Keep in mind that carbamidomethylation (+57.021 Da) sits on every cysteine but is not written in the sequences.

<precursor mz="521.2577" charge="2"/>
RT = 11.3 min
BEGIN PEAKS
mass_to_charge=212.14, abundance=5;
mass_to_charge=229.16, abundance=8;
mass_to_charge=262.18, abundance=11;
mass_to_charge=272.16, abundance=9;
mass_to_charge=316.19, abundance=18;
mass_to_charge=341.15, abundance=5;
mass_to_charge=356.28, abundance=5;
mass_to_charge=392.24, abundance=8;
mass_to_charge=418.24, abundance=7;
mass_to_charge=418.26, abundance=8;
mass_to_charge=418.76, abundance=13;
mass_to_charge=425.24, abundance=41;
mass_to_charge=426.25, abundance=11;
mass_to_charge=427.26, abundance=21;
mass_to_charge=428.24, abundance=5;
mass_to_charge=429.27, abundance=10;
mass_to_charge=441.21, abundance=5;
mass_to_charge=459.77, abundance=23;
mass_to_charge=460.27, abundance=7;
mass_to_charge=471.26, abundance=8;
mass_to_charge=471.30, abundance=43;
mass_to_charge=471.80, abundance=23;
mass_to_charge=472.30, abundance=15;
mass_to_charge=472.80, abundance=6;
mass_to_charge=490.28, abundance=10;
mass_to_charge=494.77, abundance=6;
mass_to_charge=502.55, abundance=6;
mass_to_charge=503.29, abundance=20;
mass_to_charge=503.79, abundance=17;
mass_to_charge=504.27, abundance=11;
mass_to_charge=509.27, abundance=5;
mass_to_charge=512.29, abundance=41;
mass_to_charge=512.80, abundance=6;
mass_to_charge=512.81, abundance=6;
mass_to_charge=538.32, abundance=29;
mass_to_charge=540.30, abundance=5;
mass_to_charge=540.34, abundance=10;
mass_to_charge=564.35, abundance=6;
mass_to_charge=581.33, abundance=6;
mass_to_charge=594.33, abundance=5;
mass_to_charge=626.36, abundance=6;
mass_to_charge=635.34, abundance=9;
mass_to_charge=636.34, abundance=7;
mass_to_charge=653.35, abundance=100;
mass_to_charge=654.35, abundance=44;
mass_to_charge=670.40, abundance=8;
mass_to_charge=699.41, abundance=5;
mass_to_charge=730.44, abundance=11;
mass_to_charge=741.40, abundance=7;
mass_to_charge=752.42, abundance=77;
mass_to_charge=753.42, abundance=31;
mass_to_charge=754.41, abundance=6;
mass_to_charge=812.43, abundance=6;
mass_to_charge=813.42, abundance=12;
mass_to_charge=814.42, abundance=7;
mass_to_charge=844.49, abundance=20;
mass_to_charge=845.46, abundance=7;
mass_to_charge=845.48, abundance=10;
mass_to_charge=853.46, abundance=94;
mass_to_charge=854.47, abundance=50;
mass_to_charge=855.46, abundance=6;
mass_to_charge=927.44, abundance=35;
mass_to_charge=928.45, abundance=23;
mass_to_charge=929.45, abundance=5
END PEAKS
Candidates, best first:
- STTVDLYDK - 99%
Intensity explained: 53% | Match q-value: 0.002 | From protein: Dolichyl-diphosphooligosaccharide--protein glycosyltransferase subunit WBP1 (WBP1, P33767) | Protein positions: 63-71 | Protein's organism: Saccharomyces cerevisiae
Annotation:
y2+ or a3+ 262.18
b3-H2O+ 272.16
y3+ 425.24
y3+ M+1 426.25
y7++ 427.26
b5+ 504.27
p-H2O++ 512.29
y4+ 538.32
y5-H2O+ 635.34
y5+ 653.35
y5+ M+1 654.35
y6+ 752.42
y6+ M+1 753.42
y7+ 853.46
y7+ M+1 854.47

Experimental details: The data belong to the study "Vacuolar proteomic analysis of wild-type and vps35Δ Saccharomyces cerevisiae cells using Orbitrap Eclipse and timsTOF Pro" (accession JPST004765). This sample is of Saccharomyces cerevisiae origin. Sample conditions: strain: BY4741; material: isolated vacuoles; genotype: vps35 deletion; time: stationary phase. Digested with trypsin. Expect fragment mass errors of up to 0.5 m/z.